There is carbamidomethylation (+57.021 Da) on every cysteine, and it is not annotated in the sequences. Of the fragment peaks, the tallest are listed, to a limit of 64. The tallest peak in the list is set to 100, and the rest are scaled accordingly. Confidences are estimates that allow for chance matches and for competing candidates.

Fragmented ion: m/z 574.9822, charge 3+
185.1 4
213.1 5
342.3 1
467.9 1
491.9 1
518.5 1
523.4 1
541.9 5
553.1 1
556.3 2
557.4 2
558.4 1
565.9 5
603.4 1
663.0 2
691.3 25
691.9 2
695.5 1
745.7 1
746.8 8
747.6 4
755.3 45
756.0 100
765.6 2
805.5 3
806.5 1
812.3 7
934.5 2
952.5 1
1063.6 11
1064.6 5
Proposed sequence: VIEGNSGLFVAMPSK[Label:13C(6)15N(2)]R[Label:13C(6)15N(4)]
Estimated confidence: fairly high, 90%
Runners-up: -
Modifications: a heavy SILAC label on K15 and a heavy SILAC label on R16
Theoretical neutral mass: 1721.9253 Da
Error: -0.3 ppm
Intensity explained: 61%
Backbone bonds with an ion: 4 of 15
From protein: Putative septation protein SpoVG (spoVG, A6QEF1)
Protein's organism: Staphylococcus aureus
Precursor neutral mass: 1721.925 Da
Order not fixed by the main ion series: N5-R16
Peak labels:
- 213.1: b2
- 541.9: y15 3+
- 663.0: y12 2+
- 691.3: y13 2+
- 746.8: y14-H2O 2+
- 756.0: y14 2+
- 812.3: y15 2+

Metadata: The sample originates from Staphylococcus aureus subsp. aureus str. Newman. The sample: strain: Newman; material: cells; medium: chemically defined medium without methionine; treatment: methionine addition after methionine deprivation; dose: 10 mM methionine. Protease: trypsin. Fragments were measured at unit resolution, so match them within 0.5 m/z.